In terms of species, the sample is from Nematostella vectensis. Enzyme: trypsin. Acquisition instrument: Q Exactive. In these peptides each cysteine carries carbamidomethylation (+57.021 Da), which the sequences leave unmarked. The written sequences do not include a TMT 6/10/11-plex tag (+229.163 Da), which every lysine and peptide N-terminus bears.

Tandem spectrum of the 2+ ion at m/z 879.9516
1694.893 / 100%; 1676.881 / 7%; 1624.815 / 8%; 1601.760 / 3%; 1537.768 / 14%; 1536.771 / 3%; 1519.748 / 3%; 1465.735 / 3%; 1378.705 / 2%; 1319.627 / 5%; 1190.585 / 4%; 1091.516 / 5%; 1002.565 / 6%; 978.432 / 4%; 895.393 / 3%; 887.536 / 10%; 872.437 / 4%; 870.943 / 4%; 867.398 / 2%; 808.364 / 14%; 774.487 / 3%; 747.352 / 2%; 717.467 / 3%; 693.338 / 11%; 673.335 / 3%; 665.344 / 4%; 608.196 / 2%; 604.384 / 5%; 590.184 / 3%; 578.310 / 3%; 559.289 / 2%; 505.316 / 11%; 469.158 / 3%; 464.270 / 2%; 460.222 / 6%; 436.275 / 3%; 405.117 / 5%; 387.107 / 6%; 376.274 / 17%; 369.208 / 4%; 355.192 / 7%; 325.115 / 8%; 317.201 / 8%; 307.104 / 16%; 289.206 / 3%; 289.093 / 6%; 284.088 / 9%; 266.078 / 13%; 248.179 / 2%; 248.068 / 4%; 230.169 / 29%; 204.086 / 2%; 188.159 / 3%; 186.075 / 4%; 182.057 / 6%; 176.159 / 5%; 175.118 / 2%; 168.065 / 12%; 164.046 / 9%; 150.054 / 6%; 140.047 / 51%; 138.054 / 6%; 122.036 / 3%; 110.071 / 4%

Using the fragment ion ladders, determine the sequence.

Since the precursor at m/z 879.9516 has charge 2+, its neutral mass is 1757.889 Da.

Reading from the C-terminal end, the y series starts at water plus a proton (19.018):
y1 376.274: +357.256 = K(+229.16)
y2 505.316: +129.042 = E
y3 604.384: +99.068 = V
y4 717.467: +113.083 = L/I
Interval from the last y ion to the full peptide (MH+): 1041.43 = an unassigned stretch

b ions in order from the N-terminus, measured from a proton (1.007):
b1 317.201: +316.194 = S with the terminal +229.16
b2 464.270: +147.069 = F
b3 578.310: +114.040 = N
b4 693.338: +115.028 = D
b5 808.364: +115.026 = D
b6 895.393: +87.029 = S

Between the cleavages of b 895.393 and y 717.467, by the precursor mass: 147.04 = M(+15.99)

The matched peptide is SFNDDSM[Oxidation]LVEK, calculated mass 1757.891 Da. Caveat: nothing in these steps tells L from I.

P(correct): 99%
Annotation:
y1: 376.27
y2: 505.32
y3: 604.38
y4: 717.47
b1: 317.20
b2: 464.27
b3: 578.31
b4: 693.34
b5: 808.36
b6: 895.39
y6-CH4SO: 887.54
y7-CH4SO: 1002.57
y10-CH4SO: 1378.71
b7-CH4SO: 978.43
b8-CH4SO: 1091.52
b9-CH4SO: 1190.59
b10-CH4SO: 1319.63
a1: 289.21
a2: 436.28
a4: 665.34
a6: 867.40
precursor-H2O++: 870.94
whole tag: 230.17